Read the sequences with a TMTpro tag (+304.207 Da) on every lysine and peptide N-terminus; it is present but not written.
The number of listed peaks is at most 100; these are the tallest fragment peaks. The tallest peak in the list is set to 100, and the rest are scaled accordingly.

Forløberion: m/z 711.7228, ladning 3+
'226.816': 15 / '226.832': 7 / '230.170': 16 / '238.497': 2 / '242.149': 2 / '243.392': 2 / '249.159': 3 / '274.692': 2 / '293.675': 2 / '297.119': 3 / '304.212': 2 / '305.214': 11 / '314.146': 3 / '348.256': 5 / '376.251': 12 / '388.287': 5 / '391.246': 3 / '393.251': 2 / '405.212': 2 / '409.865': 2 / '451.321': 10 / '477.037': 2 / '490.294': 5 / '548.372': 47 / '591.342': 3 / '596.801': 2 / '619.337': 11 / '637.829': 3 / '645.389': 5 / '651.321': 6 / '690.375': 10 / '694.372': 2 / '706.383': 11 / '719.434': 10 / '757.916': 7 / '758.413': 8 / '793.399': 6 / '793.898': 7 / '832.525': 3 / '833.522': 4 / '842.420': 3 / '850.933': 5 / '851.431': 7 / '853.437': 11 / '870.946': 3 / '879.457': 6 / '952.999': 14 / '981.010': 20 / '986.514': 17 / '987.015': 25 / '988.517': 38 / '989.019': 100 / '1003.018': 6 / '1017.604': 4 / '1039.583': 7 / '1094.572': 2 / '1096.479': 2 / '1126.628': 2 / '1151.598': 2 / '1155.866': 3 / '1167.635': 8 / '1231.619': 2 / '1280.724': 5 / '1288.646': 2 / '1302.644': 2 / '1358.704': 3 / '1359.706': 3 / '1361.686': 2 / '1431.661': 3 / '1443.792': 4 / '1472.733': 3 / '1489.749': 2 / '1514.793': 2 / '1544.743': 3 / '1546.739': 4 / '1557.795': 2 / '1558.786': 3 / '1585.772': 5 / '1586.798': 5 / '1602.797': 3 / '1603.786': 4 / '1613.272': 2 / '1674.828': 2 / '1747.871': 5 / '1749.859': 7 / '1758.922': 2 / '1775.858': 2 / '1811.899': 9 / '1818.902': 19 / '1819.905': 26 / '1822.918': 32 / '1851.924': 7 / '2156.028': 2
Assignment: no confident match
Observed mass: 2132.147 Da

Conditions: Digestion protease: trypsin. Mass spectrometer used: Orbitrap Fusion Lumos.